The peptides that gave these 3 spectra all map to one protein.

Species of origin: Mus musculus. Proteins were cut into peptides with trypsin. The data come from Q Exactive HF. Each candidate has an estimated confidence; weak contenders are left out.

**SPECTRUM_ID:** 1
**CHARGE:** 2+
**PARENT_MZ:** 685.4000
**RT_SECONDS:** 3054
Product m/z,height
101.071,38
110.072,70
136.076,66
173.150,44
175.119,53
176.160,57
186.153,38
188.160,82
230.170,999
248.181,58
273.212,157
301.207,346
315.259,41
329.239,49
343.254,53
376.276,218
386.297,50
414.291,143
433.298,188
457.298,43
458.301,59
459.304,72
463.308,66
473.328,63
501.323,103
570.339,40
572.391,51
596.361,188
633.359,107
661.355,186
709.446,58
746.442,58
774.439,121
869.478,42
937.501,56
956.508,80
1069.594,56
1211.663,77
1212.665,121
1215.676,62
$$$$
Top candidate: [+229.1629]-ALSC[+57.0215]LYGK[+229.1629] (secure)
Interpreted peaks:
m/z 136.076: immonium Y
m/z 230.170: cleaved tag
m/z 273.212: a1
m/z 301.207: b1
m/z 376.276: y1
m/z 386.297: a2
m/z 414.291: b2
m/z 433.298: y2
m/z 473.328: a3
m/z 501.323: b3
m/z 596.361: y3
m/z 633.359: a4
m/z 661.355: b4
m/z 709.446: y4
m/z 746.442: a5
m/z 774.439: b5
m/z 869.478: y5
m/z 937.501: b6
m/z 956.508: y6
m/z 1069.594: y7

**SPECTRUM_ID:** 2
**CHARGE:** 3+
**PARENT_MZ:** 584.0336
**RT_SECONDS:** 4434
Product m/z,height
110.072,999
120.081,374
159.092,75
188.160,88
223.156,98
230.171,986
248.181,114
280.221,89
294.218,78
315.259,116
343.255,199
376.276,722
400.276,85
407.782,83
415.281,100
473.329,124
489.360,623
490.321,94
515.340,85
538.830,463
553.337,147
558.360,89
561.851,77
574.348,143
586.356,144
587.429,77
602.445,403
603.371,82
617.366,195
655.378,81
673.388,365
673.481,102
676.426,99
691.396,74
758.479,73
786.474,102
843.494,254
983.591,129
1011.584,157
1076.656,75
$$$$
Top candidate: [+229.1629]-LGWSIGPAHLIK[+229.1629] (secure)
Interpreted peaks:
m/z 110.072: immonium H
m/z 159.092: immonium W
m/z 230.171: cleaved tag
m/z 315.259: a1
m/z 343.255: b1
m/z 376.276: y1
m/z 400.276: b2
m/z 489.360: y2
m/z 558.360: a3
m/z 586.356: b3
m/z 602.445: y3
m/z 655.378: b4-H2O
m/z 673.388: b4
m/z 758.479: a5
m/z 786.474: b5
m/z 843.494: b6
m/z 983.591: a8
m/z 1011.584: b8

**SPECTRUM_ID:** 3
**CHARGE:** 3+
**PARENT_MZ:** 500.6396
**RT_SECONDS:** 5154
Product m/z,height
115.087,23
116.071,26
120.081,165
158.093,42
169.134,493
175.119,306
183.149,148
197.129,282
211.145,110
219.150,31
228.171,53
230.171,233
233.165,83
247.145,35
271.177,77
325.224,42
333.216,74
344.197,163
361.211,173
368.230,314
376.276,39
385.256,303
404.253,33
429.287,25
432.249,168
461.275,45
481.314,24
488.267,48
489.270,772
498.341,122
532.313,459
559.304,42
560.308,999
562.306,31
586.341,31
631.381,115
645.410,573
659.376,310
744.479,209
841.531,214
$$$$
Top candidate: [+229.1629]-MAGAVPVFIPLR (secure)
Interpreted peaks:
m/z 120.081: immonium F
m/z 158.093: y1-NH3
m/z 169.134: internal VP-CO
m/z 175.119: y1
m/z 183.149: internal IP-CO
m/z 197.129: internal VP
m/z 211.145: internal IP
m/z 219.150: internal VF-CO
m/z 230.171: cleaved tag
m/z 247.145: internal VF
m/z 271.177: y2-NH3
m/z 333.216: a1
m/z 344.197: internal PVF
m/z 361.211: b1
m/z 368.230: y3-NH3
m/z 385.256: y3
m/z 404.253: a2
m/z 432.249: b2
m/z 461.275: a3
m/z 481.314: y4-NH3
m/z 489.270: b3
m/z 498.341: y4
m/z 532.313: a4
m/z 560.308: b4
m/z 631.381: a5
m/z 645.410: y5
m/z 659.376: b5
m/z 744.479: y6
m/z 841.531: y7

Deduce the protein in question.
Kynurenine--oxoglutarate transaminase 3 (Kyat3, Q71RI9).

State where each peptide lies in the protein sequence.
ALSCLYGK (110-117), MAGAVPVFIPLR (169-180), LGWSIGPAHLIK (290-301).

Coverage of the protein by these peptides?
Coverage by residue: 32 of 455 (7%).